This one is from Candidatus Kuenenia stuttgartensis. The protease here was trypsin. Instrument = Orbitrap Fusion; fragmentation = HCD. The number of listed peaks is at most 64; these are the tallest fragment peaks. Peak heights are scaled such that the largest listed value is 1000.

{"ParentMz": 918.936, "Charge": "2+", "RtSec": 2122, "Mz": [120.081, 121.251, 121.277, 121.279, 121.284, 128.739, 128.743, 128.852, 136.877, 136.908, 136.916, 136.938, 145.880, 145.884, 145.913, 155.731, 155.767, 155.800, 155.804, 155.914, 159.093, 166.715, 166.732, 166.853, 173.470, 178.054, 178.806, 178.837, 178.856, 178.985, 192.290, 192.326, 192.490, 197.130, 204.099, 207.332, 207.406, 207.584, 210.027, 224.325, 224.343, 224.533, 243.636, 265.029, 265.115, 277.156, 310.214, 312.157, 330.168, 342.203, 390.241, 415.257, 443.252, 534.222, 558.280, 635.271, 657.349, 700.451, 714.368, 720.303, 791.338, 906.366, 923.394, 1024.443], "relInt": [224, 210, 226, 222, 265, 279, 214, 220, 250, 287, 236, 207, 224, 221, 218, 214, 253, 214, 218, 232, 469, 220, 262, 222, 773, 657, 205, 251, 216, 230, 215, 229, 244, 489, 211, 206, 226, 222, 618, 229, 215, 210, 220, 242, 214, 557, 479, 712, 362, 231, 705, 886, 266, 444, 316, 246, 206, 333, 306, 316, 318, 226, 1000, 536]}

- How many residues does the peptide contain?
  17 amino acid residues.

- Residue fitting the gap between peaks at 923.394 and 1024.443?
  Measured gap 101.049 versus residue mass 101.048: a match to threonine (T).

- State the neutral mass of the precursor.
  1835.857 Da, the result of (m/z minus 1.00728) times 2.

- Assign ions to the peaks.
  159.093 imm W, 204.099 y2+, 312.157 b3-H2O+, 330.168 b3+, 342.203 internal ILD, 415.257 a4+, 443.252 b4+, 534.222 internal PGSYE, 558.280 b5+, 657.349 b6+, 714.368 b7+, 720.303 internal PGSYEW, 906.366 y8-NH3+, 923.394 y8+, 1024.443 y9+

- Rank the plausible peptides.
  DTILDVGVTPGSYEWAN, 0.99

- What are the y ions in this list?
  y2, y8 and y9.

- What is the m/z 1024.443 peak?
  The peak at m/z 1024.443 is assigned to y9+, which represents the last 9 residues (TPGSYEWAN), charge 1+.

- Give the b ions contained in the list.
  b3, b4, b5, b6 and b7.